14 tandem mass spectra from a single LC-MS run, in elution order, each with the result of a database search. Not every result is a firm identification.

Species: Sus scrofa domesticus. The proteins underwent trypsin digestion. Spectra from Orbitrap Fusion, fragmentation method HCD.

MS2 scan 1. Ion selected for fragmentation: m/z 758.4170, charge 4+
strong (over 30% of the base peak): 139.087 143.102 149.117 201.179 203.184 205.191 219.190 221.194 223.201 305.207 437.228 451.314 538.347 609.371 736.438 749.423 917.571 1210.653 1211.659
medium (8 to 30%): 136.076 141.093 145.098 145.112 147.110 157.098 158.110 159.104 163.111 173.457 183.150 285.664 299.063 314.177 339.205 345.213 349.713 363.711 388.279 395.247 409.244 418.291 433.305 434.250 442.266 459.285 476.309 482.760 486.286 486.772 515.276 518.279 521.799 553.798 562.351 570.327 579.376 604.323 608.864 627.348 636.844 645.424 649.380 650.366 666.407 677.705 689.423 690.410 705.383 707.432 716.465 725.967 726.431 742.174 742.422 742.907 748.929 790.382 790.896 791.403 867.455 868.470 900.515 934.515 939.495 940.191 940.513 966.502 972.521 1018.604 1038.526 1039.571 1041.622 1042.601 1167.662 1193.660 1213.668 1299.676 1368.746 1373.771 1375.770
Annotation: 345.213 is b3++, 409.244 is b4++, 418.291 is b1+, 433.305 is y1-H2O+, 451.314 is y1+, 459.285 is y5++, 482.760 is b5++, 518.279 is b6++, 553.798 is b7++, 562.351 is y2-NH3+, 579.376 is y2+, 604.323 is b8++, 689.423 is b3+, 690.410 is y3-NH3+, 707.432 is y3+, 725.967 is y7++, 742.174 is precursor-CH4SO++++, 742.422 is precursor-CH4SO++++ isotope, 790.382 is b11++, 900.515 is b5-CH4SO+, 917.571 is y5+, 1018.604 is y6+
Possible peptides:
1. [+304.2054]-IRDQM[+15.9949]AATEQDK[+304.2054]TPLQQK[+304.2054] isolated at M+1, 0.80
2. [+304.2054]-IRDQM[+15.9949]AATEQ[+0.9840]DK[+304.2054]TPLQQK[+304.2054], 0.05
Measured neutral mass: 3029.639 Da (M+1 peak)

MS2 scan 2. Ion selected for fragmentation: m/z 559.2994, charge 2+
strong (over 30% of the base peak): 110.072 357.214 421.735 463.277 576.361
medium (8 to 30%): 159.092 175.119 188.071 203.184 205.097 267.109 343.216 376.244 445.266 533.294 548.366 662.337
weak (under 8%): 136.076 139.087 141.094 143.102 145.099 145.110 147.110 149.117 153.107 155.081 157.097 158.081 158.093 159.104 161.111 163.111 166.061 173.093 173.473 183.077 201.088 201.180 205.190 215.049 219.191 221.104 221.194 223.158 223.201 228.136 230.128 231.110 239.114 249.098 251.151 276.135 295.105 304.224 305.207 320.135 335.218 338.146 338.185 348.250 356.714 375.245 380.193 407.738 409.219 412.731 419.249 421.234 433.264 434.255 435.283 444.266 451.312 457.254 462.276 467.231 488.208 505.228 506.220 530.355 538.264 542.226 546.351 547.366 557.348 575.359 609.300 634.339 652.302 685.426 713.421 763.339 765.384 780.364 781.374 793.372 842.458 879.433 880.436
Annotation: 110.072 is imm(H), 159.092 is imm(W), 205.097 is y1+, 239.114 is HE-CO internal, 249.098 is HE-H2O internal, 267.109 is HE internal, 276.135 is y2+, 320.135 is HEA-H2O internal, 338.146 is HEA internal, 348.250 is a1+, 357.214 is b4++, 376.244 is b1+, 380.193 is LHE internal, 412.731 is b5-H2O++, 421.735 is b5++, 435.283 is a2+, 445.266 is b2-H2O+, 457.254 is b6++, 463.277 is b2+, 542.226 is y4+, 548.366 is a3+, 576.361 is b3+, 685.426 is a4+, 713.421 is b4+, 842.458 is b5+
Possible peptides:
1. [+304.2054]-ASLHEAW, 0.70
2. [+304.2054]-ASIHEAW, 0.20
Measured neutral mass: 1116.584 Da

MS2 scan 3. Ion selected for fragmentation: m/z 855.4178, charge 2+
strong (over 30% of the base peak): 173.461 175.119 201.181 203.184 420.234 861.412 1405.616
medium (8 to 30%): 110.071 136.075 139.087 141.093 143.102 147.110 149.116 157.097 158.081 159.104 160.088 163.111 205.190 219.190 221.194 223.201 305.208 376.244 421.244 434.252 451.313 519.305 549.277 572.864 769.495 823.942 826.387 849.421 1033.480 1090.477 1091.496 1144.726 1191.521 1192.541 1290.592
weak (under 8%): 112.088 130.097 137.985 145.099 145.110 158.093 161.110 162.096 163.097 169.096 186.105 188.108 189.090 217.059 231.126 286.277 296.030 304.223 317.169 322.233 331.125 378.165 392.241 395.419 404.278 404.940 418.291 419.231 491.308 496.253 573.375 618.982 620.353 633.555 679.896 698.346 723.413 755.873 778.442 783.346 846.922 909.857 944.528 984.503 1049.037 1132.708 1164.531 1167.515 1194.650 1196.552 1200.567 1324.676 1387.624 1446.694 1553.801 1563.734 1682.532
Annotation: 112.088 is imm(R-NH3), 136.075 is imm(Y), 158.093 is y1-NH3+, 175.119 is y1+, 331.125 is TGGD internal, 392.241 is a1+, 420.234 is b1+, 491.308 is a2+, 496.253 is y4+, 519.305 is b2+, 620.353 is b3+, 698.346 is y6+, 849.421 is b6+, 861.412 is y7+, 1090.477 is y10+, 1191.521 is y11+, 1290.592 is y12+
Possible peptides:
1. [+304.2054]-DVTGGDYTTYASR, 0.99
Calculated mass: 1708.8211 Da
Measured neutral mass: 1708.821 Da

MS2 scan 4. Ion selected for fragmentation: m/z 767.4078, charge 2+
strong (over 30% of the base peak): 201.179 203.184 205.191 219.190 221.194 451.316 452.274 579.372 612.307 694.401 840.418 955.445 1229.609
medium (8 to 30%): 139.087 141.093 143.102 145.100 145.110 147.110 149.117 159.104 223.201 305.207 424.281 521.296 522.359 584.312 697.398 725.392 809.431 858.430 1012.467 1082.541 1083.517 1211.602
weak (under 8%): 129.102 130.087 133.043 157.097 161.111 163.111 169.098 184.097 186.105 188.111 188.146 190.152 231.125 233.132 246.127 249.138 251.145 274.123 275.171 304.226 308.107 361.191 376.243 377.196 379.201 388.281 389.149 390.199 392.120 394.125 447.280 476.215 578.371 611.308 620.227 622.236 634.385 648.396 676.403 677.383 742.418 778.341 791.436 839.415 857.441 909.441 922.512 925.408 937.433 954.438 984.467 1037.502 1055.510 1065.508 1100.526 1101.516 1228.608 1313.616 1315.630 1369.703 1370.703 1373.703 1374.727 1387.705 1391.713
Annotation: 133.043 is imm(C(cam)), 246.127 is C[+57.0215]L-CO internal, 274.123 is C[+57.0215]L internal, 389.149 is C[+57.0215]LD internal, 424.281 is a1+, 451.316 is y1+, 452.274 is b1+, 522.359 is y2+, 579.372 is y3+, 584.312 is a2+, 612.307 is b2+, 694.401 is y4+, 697.398 is a3+, 725.392 is b3+, 809.431 is y5+, 840.418 is b4+, 922.512 is y6+, 937.433 is b5-H2O+, 955.445 is b5+, 984.467 is a6+, 1012.467 is b6+, 1082.541 is y7+
Possible peptides:
1. [+304.2054]-FC[+57.0215]LDN[+0.9840]GAK[+304.2054], 0.99
Calculated mass: 1532.8118 Da
Measured neutral mass: 1532.801 Da

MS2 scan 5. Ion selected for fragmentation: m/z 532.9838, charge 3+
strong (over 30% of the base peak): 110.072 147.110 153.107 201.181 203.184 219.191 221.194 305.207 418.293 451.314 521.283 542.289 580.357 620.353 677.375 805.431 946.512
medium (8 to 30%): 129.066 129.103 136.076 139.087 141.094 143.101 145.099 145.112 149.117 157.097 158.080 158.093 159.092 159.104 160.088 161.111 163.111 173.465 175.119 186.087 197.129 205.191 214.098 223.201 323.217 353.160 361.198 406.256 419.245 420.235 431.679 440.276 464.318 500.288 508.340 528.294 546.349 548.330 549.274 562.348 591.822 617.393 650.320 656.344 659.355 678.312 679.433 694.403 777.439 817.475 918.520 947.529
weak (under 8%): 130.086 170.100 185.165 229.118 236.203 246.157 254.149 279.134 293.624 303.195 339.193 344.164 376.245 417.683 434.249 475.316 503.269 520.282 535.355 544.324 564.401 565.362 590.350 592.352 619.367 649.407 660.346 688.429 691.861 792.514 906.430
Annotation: 406.256 is b1+, 451.314 is y1+, 503.269 is b2-H2O+, 521.283 is b2+, 562.348 is y2-H2O+, 580.357 is y2+, 592.352 is a3+, 620.353 is b3+, 659.355 is b4-H2O+, 677.375 is b4+, 679.433 is y3+, 777.439 is a5+, 792.514 is y4+, 805.431 is b5+, 918.520 is b6+
Possible peptides:
1. [+304.2054]-TDVGQLVEK[+304.2054], 0.99
Calculated mass: 1595.9344 Da
Measured neutral mass: 1595.930 Da

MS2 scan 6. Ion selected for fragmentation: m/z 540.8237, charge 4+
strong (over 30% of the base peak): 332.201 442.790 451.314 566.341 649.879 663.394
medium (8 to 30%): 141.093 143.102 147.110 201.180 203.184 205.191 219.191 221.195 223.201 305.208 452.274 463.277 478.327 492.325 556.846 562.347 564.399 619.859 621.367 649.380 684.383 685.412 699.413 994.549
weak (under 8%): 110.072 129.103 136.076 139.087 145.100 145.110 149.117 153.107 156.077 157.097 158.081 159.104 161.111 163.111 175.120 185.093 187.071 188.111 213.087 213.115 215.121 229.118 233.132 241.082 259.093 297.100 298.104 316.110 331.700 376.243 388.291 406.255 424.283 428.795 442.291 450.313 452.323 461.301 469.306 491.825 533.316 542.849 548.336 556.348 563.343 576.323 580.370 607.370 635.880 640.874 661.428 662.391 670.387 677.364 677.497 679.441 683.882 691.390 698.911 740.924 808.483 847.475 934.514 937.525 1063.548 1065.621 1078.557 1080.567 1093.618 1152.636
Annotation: 129.103 is GV-CO internal, 157.097 is GV internal, 185.093 is PD-CO internal, 187.071 is EG internal, 213.087 is PD internal, 229.118 is VE internal, 241.082 is EE-H2O internal, 259.093 is EE internal, 298.104 is EEG-H2O internal, 305.208 is intact tag, 316.110 is EEG internal, 332.201 is y3++, 424.283 is a1+, 442.790 is b2++, 451.314 is y1+, 452.274 is b1+, 492.325 is b3++, 548.336 is y2-H2O+, 556.846 is b4++, 566.341 is y2+, 621.367 is b5++, 640.874 is b6-H2O++, 649.879 is b6++, 663.394 is y3+, 699.413 is b7++
Possible peptides:
1. [+304.2054]-FK[+304.2054]VEEGVVPDK[+304.2054] isolated at M+1, 0.99
Calculated mass: 2158.2766 Da
Measured neutral mass: 2159.266 Da (M+1 peak)

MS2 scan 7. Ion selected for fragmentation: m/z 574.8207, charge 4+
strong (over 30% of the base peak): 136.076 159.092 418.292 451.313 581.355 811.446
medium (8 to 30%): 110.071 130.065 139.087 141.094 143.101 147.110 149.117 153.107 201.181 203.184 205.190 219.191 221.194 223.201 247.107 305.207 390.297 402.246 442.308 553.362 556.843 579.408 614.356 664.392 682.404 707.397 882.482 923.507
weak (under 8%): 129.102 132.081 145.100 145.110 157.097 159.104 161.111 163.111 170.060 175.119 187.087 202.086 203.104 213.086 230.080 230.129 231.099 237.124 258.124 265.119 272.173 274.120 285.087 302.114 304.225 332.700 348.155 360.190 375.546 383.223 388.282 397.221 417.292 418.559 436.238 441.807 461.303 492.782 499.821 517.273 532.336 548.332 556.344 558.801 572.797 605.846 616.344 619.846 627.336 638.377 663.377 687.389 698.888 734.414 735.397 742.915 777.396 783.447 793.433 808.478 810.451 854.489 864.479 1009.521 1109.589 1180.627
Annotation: 136.076 is imm(Y), 159.092 is imm(W), 230.129 is AW-CO internal, 258.124 is AW internal, 302.114 is WD internal, 305.207 is intact tag, 390.297 is a1+, 418.292 is b1+, 442.308 is y2++, 451.313 is y1+, 499.821 is y3++, 548.332 is y4-NH3++, 553.362 is a2+, 556.843 is y4++, 581.355 is b2+, 605.846 is y5-NH3++, 614.356 is y5++, 664.392 is b3-H2O+, 682.404 is b3+, 698.888 is y6-NH3++, 707.397 is y6++, 742.915 is y7++, 777.396 is DNDK[+304.2054] internal, 783.447 is a4+, 793.433 is b4-H2O+, 811.446 is b4+, 854.489 is a5+, 864.479 is b5-H2O+, 882.482 is b5+
Possible peptides:
1. [+304.2054]-LYTEAWDNDK[+304.2054]K[+304.2054] isolated at M+1, 0.99
Calculated mass: 2294.2675 Da
Measured neutral mass: 2295.254 Da (M+1 peak)

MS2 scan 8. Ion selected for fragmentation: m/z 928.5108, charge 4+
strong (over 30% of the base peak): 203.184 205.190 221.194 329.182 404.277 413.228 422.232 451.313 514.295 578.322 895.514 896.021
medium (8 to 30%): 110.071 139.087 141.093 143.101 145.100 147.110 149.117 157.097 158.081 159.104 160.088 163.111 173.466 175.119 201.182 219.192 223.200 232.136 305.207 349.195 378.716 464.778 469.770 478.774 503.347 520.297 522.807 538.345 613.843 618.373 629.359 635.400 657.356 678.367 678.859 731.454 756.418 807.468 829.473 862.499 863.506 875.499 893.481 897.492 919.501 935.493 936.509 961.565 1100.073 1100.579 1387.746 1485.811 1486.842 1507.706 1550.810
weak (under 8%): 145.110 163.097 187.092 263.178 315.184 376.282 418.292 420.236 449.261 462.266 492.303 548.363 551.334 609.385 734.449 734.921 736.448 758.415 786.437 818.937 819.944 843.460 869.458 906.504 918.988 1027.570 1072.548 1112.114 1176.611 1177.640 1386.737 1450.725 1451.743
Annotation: 110.071 is imm(H), 329.182 is b4++, 378.716 is b5++, 413.228 is b6-H2O++, 422.232 is b6++, 449.261 is b2+, 451.313 is y1+, 469.770 is b7-H2O++, 478.774 is b7++, 492.303 is a3+, 514.295 is b8++, 520.297 is b3+, 538.345 is y2+, 578.322 is b9++, 613.843 is b10++, 618.373 is y3-NH3+, 629.359 is a4+, 635.400 is y3+, 657.356 is b4+, 678.367 is b11++, 734.449 is y8++, 736.448 is y4+, 756.418 is b5+, 807.468 is y5+, 843.460 is b6+, 897.492 is y11-NH3++, 919.501 is y6-NH3+, 936.509 is y6+, 1027.570 is b8+, 1112.114 is y15-NH3++, 1386.737 is b21++, 1451.743 is b12-NH3+
Possible peptides:
1. [+304.2054]-GSAHVSLAQAELQSDVLDDK[+304.2054]VEATPSK[+304.2054] isolated at M+3, 0.95
2. [+304.2054]-GSAHVSLAQAELQ[+0.9840]SDVLDDK[+304.2054]VEATPSK[+304.2054] isolated at M+2, 0.05
Calculated mass: 3707.0146 Da
Measured neutral mass: 3710.014 Da (M+3 peak)

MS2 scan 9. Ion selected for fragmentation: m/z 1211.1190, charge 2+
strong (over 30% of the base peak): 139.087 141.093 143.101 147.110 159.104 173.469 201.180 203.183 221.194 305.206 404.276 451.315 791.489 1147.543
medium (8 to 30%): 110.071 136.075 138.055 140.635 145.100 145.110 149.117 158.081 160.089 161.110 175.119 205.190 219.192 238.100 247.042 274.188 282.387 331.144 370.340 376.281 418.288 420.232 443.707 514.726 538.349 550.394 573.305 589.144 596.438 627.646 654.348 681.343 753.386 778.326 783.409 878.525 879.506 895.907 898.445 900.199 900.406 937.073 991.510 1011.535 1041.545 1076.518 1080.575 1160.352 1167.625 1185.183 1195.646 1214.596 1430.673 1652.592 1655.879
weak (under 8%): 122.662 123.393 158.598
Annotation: 136.075 is imm(Y), 331.144 is IC[+57.0215]G internal, 376.281 is a1+, 404.276 is b1+, 451.315 is y1+, 538.349 is y2+, 753.386 is y12-H2O++, 783.409 is b4+, 791.489 is y5+, 878.525 is y6+, 898.445 is b5+, 1011.535 is b6+, 1080.575 is y8+
Possible peptides:
1. [+304.2054]-VYSEN[+0.9840]IC[+57.0215]GLSDSPGVSK[+304.2054], 0.70
Measured neutral mass: 2420.223 Da

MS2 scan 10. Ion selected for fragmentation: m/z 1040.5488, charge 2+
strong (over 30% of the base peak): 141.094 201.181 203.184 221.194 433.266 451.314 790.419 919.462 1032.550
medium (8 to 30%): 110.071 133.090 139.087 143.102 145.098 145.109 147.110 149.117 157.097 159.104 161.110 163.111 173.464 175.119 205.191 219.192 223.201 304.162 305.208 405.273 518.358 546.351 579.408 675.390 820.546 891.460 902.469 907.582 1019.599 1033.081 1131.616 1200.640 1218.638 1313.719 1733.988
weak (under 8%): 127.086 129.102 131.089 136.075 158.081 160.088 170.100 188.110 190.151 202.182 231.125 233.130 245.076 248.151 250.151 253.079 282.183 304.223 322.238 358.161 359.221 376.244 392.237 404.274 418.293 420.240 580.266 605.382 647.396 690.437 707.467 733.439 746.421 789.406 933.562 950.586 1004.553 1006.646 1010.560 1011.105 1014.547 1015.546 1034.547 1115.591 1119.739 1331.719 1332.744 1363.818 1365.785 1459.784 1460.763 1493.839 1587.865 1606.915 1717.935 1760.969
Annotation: 136.075 is imm(Y), 175.119 is y1+, 304.162 is y2+, 305.208 is intact tag, 405.273 is a1+, 433.266 is b1+, 518.358 is a2+, 546.351 is b2+, 647.396 is a3+, 675.390 is b3+, 790.419 is b4+, 891.460 is b5+, 1717.935 is b9+
Possible peptides:
1. [+304.2054]-QLEDTK[+304.2054]AYC[+57.0215]GER isolated at M+2, 0.99
Calculated mass: 2077.0724 Da
Measured neutral mass: 2079.083 Da (M+2 peak)

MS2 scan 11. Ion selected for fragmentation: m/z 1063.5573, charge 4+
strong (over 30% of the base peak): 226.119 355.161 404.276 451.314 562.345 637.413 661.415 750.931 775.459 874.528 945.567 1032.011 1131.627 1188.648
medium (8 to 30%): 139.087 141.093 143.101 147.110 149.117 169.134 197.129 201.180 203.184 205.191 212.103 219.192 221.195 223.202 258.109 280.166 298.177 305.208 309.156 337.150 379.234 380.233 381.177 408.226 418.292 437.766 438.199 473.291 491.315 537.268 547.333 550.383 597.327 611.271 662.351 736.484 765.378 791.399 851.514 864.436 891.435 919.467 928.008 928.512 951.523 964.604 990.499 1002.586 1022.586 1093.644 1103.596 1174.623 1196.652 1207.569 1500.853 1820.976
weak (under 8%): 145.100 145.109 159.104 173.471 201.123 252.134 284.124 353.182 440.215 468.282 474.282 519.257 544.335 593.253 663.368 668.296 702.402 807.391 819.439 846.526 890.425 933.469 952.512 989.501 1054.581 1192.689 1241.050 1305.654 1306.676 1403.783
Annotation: 169.134 is PV-CO internal, 197.129 is PV internal, 201.123 is VT internal, 212.103 is PN internal, 226.119 is PQ internal, 252.134 is GPP internal, 258.109 is QE internal, 280.166 is PVT-H2O internal, 284.124 is EGP internal, 298.177 is PVT internal, 309.156 is PPN internal, 337.150 is EPQ-H2O internal, 355.161 is EPQ internal, 381.177 is EGPP internal, 404.276 is b1+, 408.226 is PPNV internal, 438.199 is EPPN internal, 440.215 is PNVE internal, 451.314 is y1+, 468.282 is PVTVA internal, 474.282 is y6-NH3++, 491.315 is b2+, 537.268 is PPNVE internal, 544.335 is b3-H2O+, 547.333 is y7++, 550.383 is y2+, 562.345 is b3+, 637.413 is y3+, 661.415 is b4+, 702.402 is y10++, 736.484 is y4+, 750.931 is y11++, 775.459 is b5+, 846.526 is a6+, 851.514 is y5+, 874.528 is b6+, 928.008 is y14++, 928.512 is y14++ isotope, 945.567 is b7+, 964.604 is y6+, 1002.586 is b8+, 1093.644 is y7+, 1131.627 is b9+, 1188.648 is b10+, 1192.689 is y8+, 1403.783 is y10+, 1500.853 is y11+
Possible peptides:
1. [+304.2054]-VSAVNVAGEGPPGETEPVTVAEPQEPPNVELDVSVK[+304.2054] isolated at M+2, 0.90
2. [+304.2054]-VSAVNVAGEGPPGETEPVTVAEPQ[+0.9840]EPPNVELDVSVK[+304.2054] isolated at M+1, 0.10
Calculated mass: 4248.2263 Da
Measured neutral mass: 4250.200 Da (M+2 peak)

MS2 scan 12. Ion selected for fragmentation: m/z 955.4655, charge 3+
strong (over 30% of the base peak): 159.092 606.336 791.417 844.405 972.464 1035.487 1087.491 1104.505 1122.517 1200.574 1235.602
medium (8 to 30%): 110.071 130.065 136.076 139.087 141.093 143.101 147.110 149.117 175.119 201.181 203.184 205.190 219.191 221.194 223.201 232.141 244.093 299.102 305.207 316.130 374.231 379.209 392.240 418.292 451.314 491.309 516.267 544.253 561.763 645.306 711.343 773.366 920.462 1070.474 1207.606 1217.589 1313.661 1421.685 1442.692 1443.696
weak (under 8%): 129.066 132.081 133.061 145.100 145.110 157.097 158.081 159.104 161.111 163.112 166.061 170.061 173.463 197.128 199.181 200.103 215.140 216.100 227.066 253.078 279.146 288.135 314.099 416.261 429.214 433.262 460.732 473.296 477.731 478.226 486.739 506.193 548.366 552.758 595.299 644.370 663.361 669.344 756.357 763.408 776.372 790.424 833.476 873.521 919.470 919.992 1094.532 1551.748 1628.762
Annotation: 110.071 is imm(H), 159.092 is imm(W), 175.119 is y1+, 200.103 is QA internal, 232.141 is y2+, 244.093 is N[+0.9840]Q internal, 288.135 is WE-CO internal, 316.130 is WE internal, 379.209 is y3+, 392.240 is b1+, 429.214 is IWE internal, 473.296 is b2-H2O+, 477.731 is y8-H2O++, 478.226 is y8-NH3++, 486.739 is y8++, 491.309 is b2+, 516.267 is y4+, 544.253 is y9++, 606.336 is b3+, 645.306 is y5+, 663.361 is b4+, 773.366 is y6+, 791.417 is b5+, 844.405 is y7+, 920.462 is b6+, 972.464 is y8+, 1035.487 is b7+, 1070.474 is y9-NH3+, 1087.491 is y9+, 1094.532 is a8+, 1104.505 is b8-H2O+, 1122.517 is b8+, 1200.574 is y10+, 1207.606 is a9+, 1217.589 is b9-H2O+, 1235.602 is b9+, 1313.661 is y11+, 1421.685 is b10+, 1442.692 is y12+, 1443.696 is y12+ isotope, 1628.762 is y13+
Possible peptides:
1. [+304.2054]-SVDGQEDSIWELLN[+0.9840]QAQEHFGR isolated at M+1, 0.85
Calculated mass: 2862.3727 Da
Measured neutral mass: 2863.375 Da (M+1 peak)

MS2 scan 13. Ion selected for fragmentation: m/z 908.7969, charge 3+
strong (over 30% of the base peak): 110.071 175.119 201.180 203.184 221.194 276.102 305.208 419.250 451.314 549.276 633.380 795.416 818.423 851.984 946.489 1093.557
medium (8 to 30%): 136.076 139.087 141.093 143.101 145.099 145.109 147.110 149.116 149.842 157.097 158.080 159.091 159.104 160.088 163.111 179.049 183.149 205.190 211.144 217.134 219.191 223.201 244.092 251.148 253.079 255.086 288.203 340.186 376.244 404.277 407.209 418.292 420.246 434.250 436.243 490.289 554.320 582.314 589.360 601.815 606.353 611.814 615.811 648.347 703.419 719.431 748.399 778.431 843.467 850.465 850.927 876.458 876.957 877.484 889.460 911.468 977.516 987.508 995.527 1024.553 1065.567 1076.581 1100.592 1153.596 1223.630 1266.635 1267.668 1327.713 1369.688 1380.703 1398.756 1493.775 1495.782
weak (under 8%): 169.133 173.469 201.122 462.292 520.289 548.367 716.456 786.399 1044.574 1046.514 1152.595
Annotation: 110.071 is imm(H), 136.076 is imm(Y), 175.119 is y1+, 244.092 is DAG internal, 407.209 is y3+, 419.250 is b1+, 462.292 is a2+, 490.289 is b2+, 520.289 is y4+, 589.360 is b3+, 615.811 is b9++, 633.380 is y5+, 748.399 is y6+, 786.399 is b12++, 818.423 is b5+, 889.460 is b6+, 911.468 is y7+, 946.489 is b7+, 1024.553 is y8+, 1065.567 is a8+, 1093.557 is b8+, 1152.595 is y9+, 1153.596 is y9+ isotope, 1266.635 is y10+, 1380.703 is y11+, 1493.775 is y12+
Possible peptides:
1. [+304.2054]-NAVNDAGFHLNNQLYDIITMR isolated at M+1, 0.99
Calculated mass: 2722.3804 Da
Measured neutral mass: 2723.369 Da (M+1 peak)

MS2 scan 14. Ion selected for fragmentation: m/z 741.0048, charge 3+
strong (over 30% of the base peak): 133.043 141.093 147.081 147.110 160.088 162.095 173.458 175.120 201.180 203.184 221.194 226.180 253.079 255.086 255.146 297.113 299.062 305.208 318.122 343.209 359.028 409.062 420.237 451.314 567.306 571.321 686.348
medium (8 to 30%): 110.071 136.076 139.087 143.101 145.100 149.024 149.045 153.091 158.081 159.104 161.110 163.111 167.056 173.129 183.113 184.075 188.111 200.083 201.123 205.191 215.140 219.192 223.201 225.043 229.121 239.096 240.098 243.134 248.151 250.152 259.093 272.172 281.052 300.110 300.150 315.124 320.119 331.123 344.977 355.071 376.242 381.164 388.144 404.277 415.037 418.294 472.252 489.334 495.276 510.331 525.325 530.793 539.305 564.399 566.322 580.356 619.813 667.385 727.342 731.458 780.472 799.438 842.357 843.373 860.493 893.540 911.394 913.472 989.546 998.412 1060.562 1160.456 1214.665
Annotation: 133.043 is imm(C(cam)), 175.120 is y1+, 255.146 is y2-NH3+, 272.172 is y2+, 343.209 is y3+, 420.237 is b1+, 472.252 is y4+, 539.305 is a2+, 567.306 is b2+, 571.321 is y5+, 686.348 is y6+, 727.342 is b3+, 799.438 is y7+, 842.357 is b4+, 911.394 is b5-H2O+, 913.472 is y8+, 1060.562 is y9+, 1160.456 is b7+
Possible peptides:
1. [+304.2054]-DFC[+57.0215]DSC[+57.0215]AFNIDVEAPR isolated at M+1, 0.99
Calculated mass: 2218.9930 Da
Measured neutral mass: 2219.993 Da (M+1 peak)